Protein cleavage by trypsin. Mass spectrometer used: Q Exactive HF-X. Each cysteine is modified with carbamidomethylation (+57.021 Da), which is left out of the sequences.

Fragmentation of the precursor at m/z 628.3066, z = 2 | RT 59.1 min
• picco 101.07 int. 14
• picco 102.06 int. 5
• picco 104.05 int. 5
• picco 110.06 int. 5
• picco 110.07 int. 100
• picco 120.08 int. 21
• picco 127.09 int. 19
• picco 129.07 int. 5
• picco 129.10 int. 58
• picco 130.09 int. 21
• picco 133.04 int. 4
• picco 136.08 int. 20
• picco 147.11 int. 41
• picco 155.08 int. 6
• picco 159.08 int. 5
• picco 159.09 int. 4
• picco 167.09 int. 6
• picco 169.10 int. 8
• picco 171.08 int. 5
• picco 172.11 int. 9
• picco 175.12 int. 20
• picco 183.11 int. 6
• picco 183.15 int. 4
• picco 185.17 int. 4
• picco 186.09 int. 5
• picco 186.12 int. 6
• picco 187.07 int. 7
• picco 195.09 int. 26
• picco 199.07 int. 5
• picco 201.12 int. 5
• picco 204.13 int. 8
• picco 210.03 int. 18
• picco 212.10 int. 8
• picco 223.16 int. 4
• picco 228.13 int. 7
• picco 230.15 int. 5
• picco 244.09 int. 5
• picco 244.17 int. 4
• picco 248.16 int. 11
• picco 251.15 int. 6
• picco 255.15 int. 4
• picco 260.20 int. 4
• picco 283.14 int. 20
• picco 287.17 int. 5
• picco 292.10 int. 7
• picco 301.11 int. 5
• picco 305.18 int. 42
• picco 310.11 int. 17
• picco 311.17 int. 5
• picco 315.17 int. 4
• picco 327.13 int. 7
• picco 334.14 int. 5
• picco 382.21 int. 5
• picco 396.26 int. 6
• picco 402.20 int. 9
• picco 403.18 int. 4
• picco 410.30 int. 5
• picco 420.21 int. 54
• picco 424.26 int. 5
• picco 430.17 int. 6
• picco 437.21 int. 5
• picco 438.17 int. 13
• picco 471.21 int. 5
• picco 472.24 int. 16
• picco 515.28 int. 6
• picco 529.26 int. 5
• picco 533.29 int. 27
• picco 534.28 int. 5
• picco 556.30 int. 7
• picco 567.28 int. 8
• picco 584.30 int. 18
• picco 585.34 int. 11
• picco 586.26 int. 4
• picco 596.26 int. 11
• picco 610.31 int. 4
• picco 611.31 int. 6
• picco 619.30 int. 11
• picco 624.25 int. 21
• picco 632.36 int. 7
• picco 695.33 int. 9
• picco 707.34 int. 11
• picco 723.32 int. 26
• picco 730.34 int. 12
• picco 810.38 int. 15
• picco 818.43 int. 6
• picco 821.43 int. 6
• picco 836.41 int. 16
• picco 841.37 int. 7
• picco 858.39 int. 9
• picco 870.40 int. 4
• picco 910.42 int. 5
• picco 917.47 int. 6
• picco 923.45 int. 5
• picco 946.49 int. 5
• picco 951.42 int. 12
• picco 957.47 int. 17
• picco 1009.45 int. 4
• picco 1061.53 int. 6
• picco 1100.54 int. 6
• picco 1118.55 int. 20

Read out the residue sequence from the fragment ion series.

Precursor record: m/z 628.3066 | charge 2+ | neutral mass 1254.599 Da.

We read the y series from the C-terminus, starting from water plus a proton (19.018):
y1 147.11: +128.09 = K
y2 248.16: +101.05 = T
y3 305.18: +57.02 = G
y4 420.21: +115.03 = perhaps D
y5 533.29: +113.08 = L/I
y6 632.36: +99.07 = V
y7 818.43: +186.07 = W
y8 946.49: +128.06 = Q
y9 1061.53: +115.04 = D
y10 1118.55: +57.02 = G
Taking the last y ion from MH+ leaves 137.06 = H

b series, N-terminal residue first, counted from a proton (1.007):
b2 195.09: +194.08 = a gap that may be G + H (this step gives no order)
b3 310.11: +115.02 = D
b4 438.17: +128.06 = Q
b5 624.25: +186.08 = W
b6 723.32: +99.07 = V
b7 836.41: +113.09 = L/I
b8 951.42: +115.01 = perhaps D
Going from the last b ion to the whole peptide (MH+ minus water): 286.18 = an open gap

Combined: HGDQWVL(115.01 Da)GTK. These steps give only the mass of each gap. L = Leu or Ile.

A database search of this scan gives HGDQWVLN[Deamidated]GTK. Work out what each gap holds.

- N[Deamidated]: calculated 115.027, observed 115.01
Calculated mass 1254.599 Da; observed 1254.599 Da.

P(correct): 99%
Labelled peaks:
- 147.11: y1
- 248.16: y2
- 305.18: y3
- 420.21: y4
- 533.29: y5
- 632.36: y6
- 818.43: y7
- 946.49: y8
- 1061.53: y9
- 1118.55: y10
- 195.09: b2
- 310.11: b3
- 438.17: b4
- 624.25: b5
- 723.32: b6
- 836.41: b7
- 951.42: b8
- 129.10: y1-H2O
- 130.09: y1-NH3
- 230.15: y2-H2O
- 287.17: y3-H2O
- 402.20: y4-H2O
- 403.18: y4-NH3
- 515.28: y5-H2O
- 1100.54: y10-H2O
- 292.10: b3-H2O
- 167.09: a2
- 596.26: a5
- 695.33: a6
- 619.30: precursor-H2O²⁺
- 159.08: internal GT
- 244.09: internal DQ
- 301.11: internal GDQ
- 430.17: internal DQW
- 101.07: immonium Q
- 110.07: immonium H
- 159.09: immonium W